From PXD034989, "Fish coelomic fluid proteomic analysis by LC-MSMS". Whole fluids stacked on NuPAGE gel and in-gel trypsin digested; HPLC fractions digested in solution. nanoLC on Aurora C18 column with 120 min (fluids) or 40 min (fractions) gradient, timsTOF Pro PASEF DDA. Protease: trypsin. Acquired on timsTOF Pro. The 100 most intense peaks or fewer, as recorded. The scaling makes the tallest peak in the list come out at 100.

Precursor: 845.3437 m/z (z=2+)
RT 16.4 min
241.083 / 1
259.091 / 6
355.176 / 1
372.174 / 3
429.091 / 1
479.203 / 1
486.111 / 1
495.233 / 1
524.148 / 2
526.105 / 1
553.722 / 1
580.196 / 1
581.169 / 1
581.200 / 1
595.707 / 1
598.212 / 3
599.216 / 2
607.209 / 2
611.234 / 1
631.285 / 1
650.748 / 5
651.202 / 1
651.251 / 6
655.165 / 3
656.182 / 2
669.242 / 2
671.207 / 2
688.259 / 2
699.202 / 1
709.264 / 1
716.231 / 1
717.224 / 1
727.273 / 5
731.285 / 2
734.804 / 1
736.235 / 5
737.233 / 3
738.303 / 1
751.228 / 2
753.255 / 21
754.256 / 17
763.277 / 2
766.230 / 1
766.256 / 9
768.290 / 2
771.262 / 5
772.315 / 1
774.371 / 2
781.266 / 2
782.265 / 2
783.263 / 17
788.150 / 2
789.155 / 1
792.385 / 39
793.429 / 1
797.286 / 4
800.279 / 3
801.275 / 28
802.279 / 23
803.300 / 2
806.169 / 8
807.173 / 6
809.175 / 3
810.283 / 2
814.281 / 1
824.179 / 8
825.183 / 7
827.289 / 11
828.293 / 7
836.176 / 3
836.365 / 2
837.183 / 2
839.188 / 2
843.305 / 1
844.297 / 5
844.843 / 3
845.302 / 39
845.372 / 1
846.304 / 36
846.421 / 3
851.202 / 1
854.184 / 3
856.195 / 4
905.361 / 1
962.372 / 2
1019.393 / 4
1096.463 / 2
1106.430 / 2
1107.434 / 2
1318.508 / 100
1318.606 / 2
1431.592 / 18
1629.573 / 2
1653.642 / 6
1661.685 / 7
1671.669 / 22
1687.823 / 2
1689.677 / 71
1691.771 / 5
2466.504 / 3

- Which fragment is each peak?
  b2-H2O 241.083; b2 259.091; b3 372.174; y10^2 553.722; y11^2 611.234; y5 631.285; y12-H2O^2 650.748; y12-NH3^2 651.251; b14-H2O^2 763.277; y14-NH3^2 772.315; y7 905.361; y8 962.372; y9 1019.393; y10 1106.430; y10 M+1 1107.434; y12 1318.508; y13 1431.592; prec 1689.677

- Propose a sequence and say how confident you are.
  EEIPDSGGC(cam)NHMSEK
How sure: 0.99
Alternative assignments: none close

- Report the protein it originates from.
  Fibrinogen beta chain (fgb, A0A6P6JKQ8, Carassius auratus), residues 83 to 97.

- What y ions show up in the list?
  y5, y7, y8, y9, y10, y11, y12 and y13.

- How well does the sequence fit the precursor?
  Calculation gives m/z 845.3458, hence an error of -2.5 ppm.